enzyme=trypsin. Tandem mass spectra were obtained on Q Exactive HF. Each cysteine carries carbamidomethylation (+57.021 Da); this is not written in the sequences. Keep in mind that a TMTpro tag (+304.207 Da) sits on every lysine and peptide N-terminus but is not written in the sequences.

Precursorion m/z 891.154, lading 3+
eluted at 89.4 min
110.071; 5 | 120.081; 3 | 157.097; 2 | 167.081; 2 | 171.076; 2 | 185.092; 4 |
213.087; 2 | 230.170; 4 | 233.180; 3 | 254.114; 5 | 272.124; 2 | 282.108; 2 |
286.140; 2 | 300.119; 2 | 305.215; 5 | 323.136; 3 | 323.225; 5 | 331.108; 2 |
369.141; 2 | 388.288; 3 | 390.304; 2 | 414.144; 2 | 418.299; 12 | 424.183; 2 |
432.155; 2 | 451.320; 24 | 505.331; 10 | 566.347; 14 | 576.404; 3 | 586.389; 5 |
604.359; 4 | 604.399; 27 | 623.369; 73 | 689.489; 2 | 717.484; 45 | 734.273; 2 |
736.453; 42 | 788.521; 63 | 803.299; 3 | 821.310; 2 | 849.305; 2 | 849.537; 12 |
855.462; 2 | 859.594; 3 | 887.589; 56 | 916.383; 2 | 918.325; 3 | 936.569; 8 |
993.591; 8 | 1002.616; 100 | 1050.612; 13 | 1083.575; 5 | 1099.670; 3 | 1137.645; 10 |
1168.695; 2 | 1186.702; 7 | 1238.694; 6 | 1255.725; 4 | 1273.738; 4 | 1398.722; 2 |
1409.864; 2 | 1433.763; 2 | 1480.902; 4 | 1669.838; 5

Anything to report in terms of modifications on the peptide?
No, nothing to report.

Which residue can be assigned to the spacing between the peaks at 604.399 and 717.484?
The gap is 113.085, which matches leucine or isoleucine (L/I), residue mass 113.084.

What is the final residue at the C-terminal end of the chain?
K, lysine.

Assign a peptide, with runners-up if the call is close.
1) LSVLAVDPSSCTSGGSLLGDK | secure

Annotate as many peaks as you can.
1002.616: b7 | 623.369: y3 | 788.521: b5 | 887.589: b6 | 717.484: b4 | 736.453: y4 | 604.399: b3 | 451.320: y1 | 566.347: y2 | 1050.612: y8 | 849.537: y5 | 418.299: b1 | 1137.645: y9 | 505.331: b2 | 993.591: y7 | 936.569: y6 | 1186.702: b9 | 1238.694: y10 | 254.114: PSS-H2O internal | 305.215: tag ion | 586.389: b3-H2O | 1669.838: y14 | 1255.725: b10-H2O | 185.092: PS internal | 1273.738: b10 | 859.594: a6 | 1099.670: b8 | 576.404: a3 | 167.081: PS-H2O internal | 286.140: AVD internal | 272.124: PSS internal | 1398.722: y11 | 282.108: DPS-H2O internal | 390.304: a1 | 1168.695: b9-H2O | 157.097: PS-CO internal | 300.119: DPS internal | 689.489: a4 | 1433.763: b11 | 432.155: PSSC internal | 213.087: DP internal

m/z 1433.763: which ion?
m/z 1433.763 is due to b11, that is, the first 11 residues (LSVLAVDPSSC), charge 1+.